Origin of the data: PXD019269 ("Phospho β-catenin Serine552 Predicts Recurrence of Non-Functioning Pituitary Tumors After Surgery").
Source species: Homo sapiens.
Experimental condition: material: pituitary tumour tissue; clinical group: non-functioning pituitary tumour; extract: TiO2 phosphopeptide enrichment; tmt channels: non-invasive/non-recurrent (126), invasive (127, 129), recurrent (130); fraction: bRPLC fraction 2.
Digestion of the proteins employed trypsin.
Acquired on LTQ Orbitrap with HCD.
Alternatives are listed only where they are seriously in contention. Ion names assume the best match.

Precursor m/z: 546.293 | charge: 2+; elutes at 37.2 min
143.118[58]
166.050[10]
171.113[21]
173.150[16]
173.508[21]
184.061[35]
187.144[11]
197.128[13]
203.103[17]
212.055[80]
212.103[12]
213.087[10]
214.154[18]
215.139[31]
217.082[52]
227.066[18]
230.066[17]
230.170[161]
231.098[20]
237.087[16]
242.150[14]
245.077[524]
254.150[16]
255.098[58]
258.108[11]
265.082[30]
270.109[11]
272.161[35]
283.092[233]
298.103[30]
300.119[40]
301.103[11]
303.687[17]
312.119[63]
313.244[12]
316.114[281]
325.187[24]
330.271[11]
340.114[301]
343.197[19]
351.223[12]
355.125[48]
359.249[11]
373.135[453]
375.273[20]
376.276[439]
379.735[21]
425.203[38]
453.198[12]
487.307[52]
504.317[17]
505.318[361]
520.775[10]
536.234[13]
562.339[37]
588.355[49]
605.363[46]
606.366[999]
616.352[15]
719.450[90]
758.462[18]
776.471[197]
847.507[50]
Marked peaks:
187.144 LT-CO internal
197.128 LT-H2O internal
203.103 TE-CO internal
213.087 TE-H2O internal
215.139 LT internal
227.066 b2-NH3
230.170 intact tag
231.098 TE internal
351.223 y4-H2O^2
355.125 b3-H2O
359.249 y1-NH3
373.135 b3
376.276 y1
487.307 y2-H2O
505.318 y2
588.355 y3-H2O
606.366 y3
719.450 y4
Sequence: ENELTEK[TMT6plex]
Confidence: likely, 70%
Precursor neutral mass: 1090.571 Da